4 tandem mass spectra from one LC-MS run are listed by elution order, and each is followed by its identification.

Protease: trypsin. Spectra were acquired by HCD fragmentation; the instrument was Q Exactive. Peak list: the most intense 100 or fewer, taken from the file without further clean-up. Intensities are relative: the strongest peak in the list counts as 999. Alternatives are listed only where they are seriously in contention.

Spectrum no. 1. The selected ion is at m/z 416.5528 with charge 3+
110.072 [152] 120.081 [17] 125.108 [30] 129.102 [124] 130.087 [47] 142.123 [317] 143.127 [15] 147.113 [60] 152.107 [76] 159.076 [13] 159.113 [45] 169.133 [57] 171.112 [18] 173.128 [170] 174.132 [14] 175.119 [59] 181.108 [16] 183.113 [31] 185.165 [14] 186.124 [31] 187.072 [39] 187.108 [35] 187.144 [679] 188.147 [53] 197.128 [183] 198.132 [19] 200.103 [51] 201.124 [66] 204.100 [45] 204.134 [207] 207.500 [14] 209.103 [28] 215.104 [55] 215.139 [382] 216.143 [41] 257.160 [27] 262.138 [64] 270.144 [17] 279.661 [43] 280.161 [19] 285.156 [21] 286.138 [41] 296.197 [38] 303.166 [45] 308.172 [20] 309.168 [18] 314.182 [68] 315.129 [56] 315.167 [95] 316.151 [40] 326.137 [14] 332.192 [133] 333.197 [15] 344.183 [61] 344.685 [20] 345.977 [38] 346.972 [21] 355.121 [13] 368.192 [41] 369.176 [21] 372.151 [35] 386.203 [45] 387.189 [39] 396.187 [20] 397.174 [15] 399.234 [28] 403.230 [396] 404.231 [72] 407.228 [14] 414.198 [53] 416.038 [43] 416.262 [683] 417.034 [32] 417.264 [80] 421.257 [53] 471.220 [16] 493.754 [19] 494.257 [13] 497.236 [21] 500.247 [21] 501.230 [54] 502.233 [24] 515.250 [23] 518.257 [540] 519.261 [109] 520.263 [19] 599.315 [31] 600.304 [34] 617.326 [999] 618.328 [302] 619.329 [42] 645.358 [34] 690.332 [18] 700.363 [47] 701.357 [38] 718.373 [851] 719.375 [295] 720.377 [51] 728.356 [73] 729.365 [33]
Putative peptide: HAVIHELADDK, probability 90%
PTMs: none
Molecular formula: C54H86N16O18
Precursor error: +4.8 ppm
Annotation: 110.072 [immonium H], 129.102 [y1-H2O], 262.138 [y2], 344.183 [b6^2+], 147.113 [y1], 421.257 [b4], 414.198 [y7^2+], 130.087 [y1-NH3], 279.661 [b5^2+], 209.103 [b2], 344.685 [b6^2+ M+1], 308.172 [b3], 493.754 [b9^2+], 280.161 [b5^2+ M+1], 690.332 [y6], 181.108 [a2], 494.257 [b9^2+ M+1]

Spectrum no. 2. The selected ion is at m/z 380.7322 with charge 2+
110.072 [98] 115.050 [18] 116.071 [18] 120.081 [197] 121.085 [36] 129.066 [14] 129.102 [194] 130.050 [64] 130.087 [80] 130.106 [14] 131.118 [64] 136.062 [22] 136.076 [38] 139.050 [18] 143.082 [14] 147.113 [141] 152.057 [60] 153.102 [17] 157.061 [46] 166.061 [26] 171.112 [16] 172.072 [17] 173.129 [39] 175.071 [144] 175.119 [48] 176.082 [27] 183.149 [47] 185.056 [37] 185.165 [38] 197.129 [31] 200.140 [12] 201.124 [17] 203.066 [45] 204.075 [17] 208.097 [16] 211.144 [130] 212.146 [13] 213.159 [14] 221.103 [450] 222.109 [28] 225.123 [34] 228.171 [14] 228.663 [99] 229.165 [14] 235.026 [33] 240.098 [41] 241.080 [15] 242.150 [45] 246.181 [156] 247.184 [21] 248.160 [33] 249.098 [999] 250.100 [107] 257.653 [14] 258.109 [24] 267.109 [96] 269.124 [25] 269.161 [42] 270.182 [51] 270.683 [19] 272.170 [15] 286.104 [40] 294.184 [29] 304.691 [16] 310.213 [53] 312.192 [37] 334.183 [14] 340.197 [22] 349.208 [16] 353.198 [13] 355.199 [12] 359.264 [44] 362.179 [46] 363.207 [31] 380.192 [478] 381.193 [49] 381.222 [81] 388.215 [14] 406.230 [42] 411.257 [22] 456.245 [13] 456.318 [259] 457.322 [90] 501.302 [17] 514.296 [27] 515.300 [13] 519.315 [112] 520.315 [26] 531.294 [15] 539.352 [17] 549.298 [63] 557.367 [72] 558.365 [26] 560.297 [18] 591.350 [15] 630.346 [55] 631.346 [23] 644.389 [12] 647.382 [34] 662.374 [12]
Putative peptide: LQLGTTK, probability 90%
PTMs: none
Molecular formula: C33H61N9O11
Precursor error: +1.0 ppm
Annotation: 129.102 [y1-H2O], 147.113 [y1], 519.315 [y5], 130.087 [y1-NH3], 630.346 [y6-NH3], 242.150 [b2], 406.230 [y4], 225.123 [b2-NH3], 248.160 [y2], 520.315 [y5 M+1], 631.346 [y6-NH3 M+1], 501.302 [y5-H2O], 349.208 [y3], 388.215 [y4-H2O], 130.106 [y1-H2O M+1]

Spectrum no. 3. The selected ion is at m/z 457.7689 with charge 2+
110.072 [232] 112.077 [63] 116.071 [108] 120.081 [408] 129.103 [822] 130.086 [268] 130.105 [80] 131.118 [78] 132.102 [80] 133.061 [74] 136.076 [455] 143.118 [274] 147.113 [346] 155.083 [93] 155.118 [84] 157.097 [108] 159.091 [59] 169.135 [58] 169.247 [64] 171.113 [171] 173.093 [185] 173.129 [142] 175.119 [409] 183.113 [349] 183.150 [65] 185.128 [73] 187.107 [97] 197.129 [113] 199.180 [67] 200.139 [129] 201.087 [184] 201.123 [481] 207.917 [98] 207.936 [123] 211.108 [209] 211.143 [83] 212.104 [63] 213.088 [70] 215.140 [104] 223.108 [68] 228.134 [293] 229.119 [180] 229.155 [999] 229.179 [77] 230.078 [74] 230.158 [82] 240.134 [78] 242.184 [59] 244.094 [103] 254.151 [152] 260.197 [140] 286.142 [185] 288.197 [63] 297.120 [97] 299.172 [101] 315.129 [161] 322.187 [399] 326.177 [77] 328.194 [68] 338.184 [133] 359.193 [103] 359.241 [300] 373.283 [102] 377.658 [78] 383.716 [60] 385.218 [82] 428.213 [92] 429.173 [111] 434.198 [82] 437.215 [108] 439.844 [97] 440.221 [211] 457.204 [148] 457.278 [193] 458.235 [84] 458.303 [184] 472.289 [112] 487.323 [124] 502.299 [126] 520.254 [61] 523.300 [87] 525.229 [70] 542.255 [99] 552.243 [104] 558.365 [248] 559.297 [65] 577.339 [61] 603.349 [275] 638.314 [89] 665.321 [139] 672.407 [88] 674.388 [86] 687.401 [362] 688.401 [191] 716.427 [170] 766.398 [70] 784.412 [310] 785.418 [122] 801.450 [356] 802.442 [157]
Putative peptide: LNEANLLK, probability 99%
PTMs: none
Molecular formula: C40H71N11O13
Precursor error: -0.0 ppm
Annotation: 129.103 [y1-H2O], 687.401 [y6], 801.450 [y7], 147.113 [y1], 784.412 [y7-NH3], 228.134 [b2], 130.086 [y1-NH3], 558.365 [y5], 211.108 [b2-NH3], 688.401 [y6 M+1], 315.129 [NEA internal], 260.197 [y2], 200.139 [a2], 487.323 [y4], 785.418 [y7-NH3 M+1], 429.173 [NEAN internal], 373.283 [y3], 299.172 [ANL internal], 542.255 [b5], 297.120 [NEA-H2O internal], 428.213 [b4], 638.314 [b6-NH3], 130.105 [y1-H2O M+1], 525.229 [b5-NH3], 242.184 [y2-H2O]

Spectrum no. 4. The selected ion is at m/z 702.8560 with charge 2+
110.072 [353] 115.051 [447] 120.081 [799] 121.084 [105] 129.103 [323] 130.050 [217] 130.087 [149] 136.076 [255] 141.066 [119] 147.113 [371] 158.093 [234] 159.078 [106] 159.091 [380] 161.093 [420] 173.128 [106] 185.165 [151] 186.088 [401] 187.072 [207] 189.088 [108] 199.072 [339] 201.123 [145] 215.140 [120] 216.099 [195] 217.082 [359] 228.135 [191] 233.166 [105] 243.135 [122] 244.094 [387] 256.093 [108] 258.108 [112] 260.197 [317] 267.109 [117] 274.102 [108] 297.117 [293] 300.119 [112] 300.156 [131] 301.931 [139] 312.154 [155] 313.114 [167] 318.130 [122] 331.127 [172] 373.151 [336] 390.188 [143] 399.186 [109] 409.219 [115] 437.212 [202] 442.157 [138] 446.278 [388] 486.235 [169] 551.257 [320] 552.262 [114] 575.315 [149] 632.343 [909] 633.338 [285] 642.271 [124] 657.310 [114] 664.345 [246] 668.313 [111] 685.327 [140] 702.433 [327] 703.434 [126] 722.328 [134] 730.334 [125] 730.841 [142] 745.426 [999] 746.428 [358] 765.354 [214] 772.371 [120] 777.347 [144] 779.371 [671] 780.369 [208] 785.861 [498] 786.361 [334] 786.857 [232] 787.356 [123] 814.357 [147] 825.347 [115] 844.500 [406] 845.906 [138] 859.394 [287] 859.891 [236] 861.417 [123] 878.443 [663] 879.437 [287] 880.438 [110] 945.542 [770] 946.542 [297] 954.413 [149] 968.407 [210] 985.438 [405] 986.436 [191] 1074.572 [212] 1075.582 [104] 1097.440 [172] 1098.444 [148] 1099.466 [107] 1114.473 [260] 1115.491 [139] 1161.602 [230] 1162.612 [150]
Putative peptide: GGESETVIGEWLK, probability 99%
PTMs: none
Molecular formula: C62H97N15O22
Precursor error: +3.0 ppm
Annotation: 745.426 [y6], 632.343 [y5], 945.542 [y8], 115.051 [b2], 844.500 [y7], 446.278 [y3], 244.094 [b3], 159.091 [immonium W], 147.113 [y1], 746.428 [y6 M+1], 373.151 [GEW internal], 129.103 [y1-H2O], 260.197 [y2], 946.542 [y8 M+1], 1161.602 [y10], 1074.572 [y9], 216.099 [a3], 331.127 [b4], 486.235 [IGEW internal], 313.114 [b4-H2O], 1162.612 [y10 M+1], 130.087 [y1-NH3], 575.315 [y4], 442.157 [b5-H2O], 300.156 [IGE internal], 642.271 [b7-H2O], 318.130 [SET internal], 300.119 [SET-H2O internal], 256.093 [GES-H2O internal], 274.102 [GES internal], 1075.582 [y9 M+1]